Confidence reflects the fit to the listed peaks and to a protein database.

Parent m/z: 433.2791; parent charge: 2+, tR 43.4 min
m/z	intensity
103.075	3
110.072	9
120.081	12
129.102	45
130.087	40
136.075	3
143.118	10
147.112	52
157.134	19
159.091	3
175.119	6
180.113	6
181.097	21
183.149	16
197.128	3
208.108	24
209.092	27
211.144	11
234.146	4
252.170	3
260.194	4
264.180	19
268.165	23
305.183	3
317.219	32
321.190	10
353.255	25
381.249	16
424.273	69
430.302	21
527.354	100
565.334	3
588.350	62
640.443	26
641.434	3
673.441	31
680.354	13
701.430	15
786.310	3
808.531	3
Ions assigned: 147.112: y1, 260.194: y2, 317.219: y3, 430.302: y4, 527.354: y5, 264.180: y5 2+, 640.443: y6, 129.102: y1-H2O, 130.087: y1-NH3, 208.108: b2-H2O, 209.092: b2-NH3, 321.190: b3-H2O, 588.350: b6-H2O, 701.430: b7-H2O, 424.273: parent-H2O 2+, 183.149: internal-PL-CO, 211.144: internal-PL, 268.165: internal-PLG, 381.249: internal-LPLG
Top candidate: QPLPLGIK (0.98)
PTMs: none
Mass error: +0.4 ppm
Measured neutral mass: 864.544 Da
Stretches of unproven order: Q1-P2

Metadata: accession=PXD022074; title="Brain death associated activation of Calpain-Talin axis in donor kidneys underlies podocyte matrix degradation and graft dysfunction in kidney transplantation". The analysed material came from Homo sapiens. Conditions of this sample: run type: fraction series; material: kidney cortex biopsy, pooled; fraction: gel slice 12. The digest was prepared with trypsin. For these measurements the instrument was Q Exactive HF.